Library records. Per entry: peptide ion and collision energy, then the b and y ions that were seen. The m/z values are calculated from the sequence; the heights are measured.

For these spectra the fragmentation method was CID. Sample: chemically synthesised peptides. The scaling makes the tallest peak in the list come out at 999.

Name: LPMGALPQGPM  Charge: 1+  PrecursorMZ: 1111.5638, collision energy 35
432.191 10 y4
470.243 80 b5
529.244 999 y5
583.327 270 b6
642.328 110 y6
680.380 20 b7
770.387 30 y8
808.439 170 b8
865.460 220 b9
901.427 50 y9
962.513 90 b10
998.480 60 y10

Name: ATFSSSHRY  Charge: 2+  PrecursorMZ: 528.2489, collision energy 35
173.092 80 b2
182.081 70 y1
281.640 10 y4²⁺
320.160 50 b3
325.156 70 y5²⁺
338.182 290 y2
359.661 30 b7²⁺
368.672 170 y6²⁺
407.193 100 b4
437.712 440 b8²⁺
442.206 999 y7²⁺
475.241 360 y3
492.730 310 y8²⁺
494.225 20 b5
562.273 400 y4
649.305 529 y5
718.315 130 b7
736.337 679 y6
874.417 80 b8
883.406 320 y7

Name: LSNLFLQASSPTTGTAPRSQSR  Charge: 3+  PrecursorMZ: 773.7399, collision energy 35
315.166 50 b3
365.701 20 y6²⁺
401.220 30 y7²⁺
428.250 70 b4
451.744 10 y8²⁺
480.254 30 y9²⁺
530.778 30 y10²⁺
575.319 130 b5
581.302 10 y11²⁺
673.345 519 y13²⁺
688.403 150 b6
716.861 919 y14²⁺
730.395 50 y6
752.379 969 y15²⁺
801.433 20 y7
816.461 959 b7
872.950 999 y17²⁺
887.499 150 b8
902.480 10 y8
921.989 20 b18²⁺
946.485 799 y18²⁺
959.502 20 y9
965.505 20 b19²⁺
974.531 80 b9
1003.027 70 y19²⁺
1029.534 30 b20²⁺
1060.549 80 y10
1061.563 40 b10
1073.050 10 b21²⁺
1103.564 30 y21²⁺

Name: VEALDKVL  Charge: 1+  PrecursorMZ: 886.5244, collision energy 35
300.155 50 b3
359.265 30 y3
413.239 40 b4
474.292 20 y4
528.266 130 b5
587.376 10 y5
656.361 190 b6
658.413 70 y6
755.430 999 b7

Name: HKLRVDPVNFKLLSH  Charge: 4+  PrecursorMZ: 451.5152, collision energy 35
156.077 220 y1
199.795 20 y5³⁺
235.142 50 y4²⁺
243.109 100 y2
248.818 30 y6³⁺
250.485 10 b6³⁺
266.161 50 b2
268.177 30 b4²⁺
282.836 20 b7³⁺
299.190 30 y5²⁺
317.711 20 b5²⁺
319.855 30 y8³⁺
352.206 30 y9³⁺
353.873 30 b9³⁺
356.193 110 y3
372.724 40 y6²⁺
375.224 999 b6²⁺
379.245 110 b3
390.549 30 y10³⁺
402.896 40 b10³⁺
423.571 140 y11³⁺
423.751 110 b7²⁺
429.745 140 y7²⁺
445.595 100 b11³⁺
469.277 310 y4
473.285 170 b8²⁺
475.605 40 y12³⁺
479.279 60 y8²⁺
483.289 100 b12³⁺
513.300 350 y13³⁺
520.984 260 b13³⁺
527.806 839 y9²⁺
530.307 529 b9²⁺
535.346 150 b4
549.995 360 b14³⁺
555.998 240 y14³⁺
585.319 40 y10²⁺
597.372 110 y5
603.841 270 b10²⁺
634.415 30 b5
634.854 20 y11²⁺
667.888 90 b11²⁺
712.904 10 y12²⁺
724.430 20 b12²⁺
744.440 40 y6
749.442 50 b6
858.483 60 y7
1059.606 20 b9

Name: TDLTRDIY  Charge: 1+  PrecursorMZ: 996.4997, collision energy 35
566.293 10 y4
587.315 40 b5
667.341 40 y5
702.342 170 b6
780.425 999 y6
815.426 80 b7

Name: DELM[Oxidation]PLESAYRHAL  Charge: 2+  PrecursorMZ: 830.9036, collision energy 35
245.077 43 b2
340.198 65 y3
358.161 130 b3
496.299 87 y4
505.196 130 b4
578.809 217 y10²⁺
652.327 174 y11²⁺
659.362 130 y5
708.869 217 y12²⁺
715.333 391 b6
730.399 261 y6
765.356 326 b13²⁺
773.390 348 y13²⁺
817.432 261 y7
946.474 152 y8
1059.558 22 y9
1156.611 999 y10
1303.646 43 y11
1321.609 87 b11

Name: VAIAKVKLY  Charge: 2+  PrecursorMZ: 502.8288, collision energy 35
171.113 120 b2
182.081 130 y1
242.168 20 b5²⁺
284.197 110 b3
295.165 150 y2
325.715 30 y5²⁺
355.234 80 b4
355.750 20 b7²⁺
361.234 30 y6²⁺
412.292 320 b8²⁺
417.776 999 y7²⁺
423.260 60 y3
453.295 450 y8²⁺
483.329 50 b5
522.329 150 y4
582.397 140 b6
650.424 240 y5
710.492 160 b7
721.461 440 y6
823.576 180 b8
834.545 280 y7
905.582 30 y8

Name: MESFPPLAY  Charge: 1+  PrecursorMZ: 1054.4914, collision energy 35
463.255 20 y4
560.308 889 y5
592.244 20 b5
689.296 20 b6
707.376 190 y6
802.380 270 b7
873.417 999 b8

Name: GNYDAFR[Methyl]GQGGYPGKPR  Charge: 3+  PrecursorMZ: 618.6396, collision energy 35
229.148 10 y4²⁺
272.172 50 y2
277.674 390 y5²⁺
335.135 50 b3
359.206 40 y6²⁺
387.716 30 y7²⁺
400.267 20 y3
416.227 80 y8²⁺
448.206 30 b8²⁺
450.162 30 b4
457.288 130 y4
480.257 30 y9²⁺
508.767 80 y10²⁺
512.236 50 b9²⁺
521.199 60 b5
540.747 50 b10²⁺
554.341 999 y5
569.257 110 b11²⁺
593.826 140 y11²⁺
650.789 210 b12²⁺
667.360 380 y12²⁺
668.267 50 b6
699.315 10 b13²⁺
702.878 569 y13²⁺
717.404 40 y6
760.392 919 y14²⁺
774.426 50 y7
791.873 30 b15²⁺
831.447 130 y8
838.384 40 b7
840.400 30 b16²⁺
841.924 749 y15²⁺
895.406 20 b8
1016.527 20 y10
1023.464 30 b9
1080.486 20 b10
1137.507 40 b11
1300.571 140 b12

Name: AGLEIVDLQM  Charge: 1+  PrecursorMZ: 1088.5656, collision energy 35
371.193 10 b4
484.277 50 b5
583.345 170 b6
605.296 50 y5
698.372 340 b7
718.380 30 y6
811.456 969 b8
847.423 20 y7
939.515 999 b9

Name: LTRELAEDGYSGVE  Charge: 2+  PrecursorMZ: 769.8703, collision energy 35
247.129 30 y2
304.150 30 y3
371.240 100 b3
391.182 160 y4
407.227 10 b7²⁺
464.740 10 b8²⁺
493.251 30 b9²⁺
500.283 60 b4
554.246 60 y5
574.783 60 b10²⁺
611.267 210 y6
613.367 320 b5
618.299 70 b11²⁺
646.810 350 b12²⁺
662.804 80 y12²⁺
684.404 380 b6
696.344 999 b13²⁺
713.328 120 y13²⁺
726.294 390 y7
813.446 470 b7
855.337 170 y8
926.374 220 y9
928.473 320 b8
985.495 110 b9
1039.458 50 y10
1148.558 599 b10
1168.500 40 y11
1235.590 310 b11
1292.612 220 b12
1324.602 20 y12
1391.680 80 b13

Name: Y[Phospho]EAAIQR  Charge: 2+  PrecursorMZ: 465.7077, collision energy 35
175.119 140 y1
303.178 709 y2
373.080 769 b2
416.262 629 y3
444.117 360 b3
487.299 519 y4
515.154 380 b4
558.336 999 y5
628.238 420 b5
687.378 20 y6
756.296 180 b6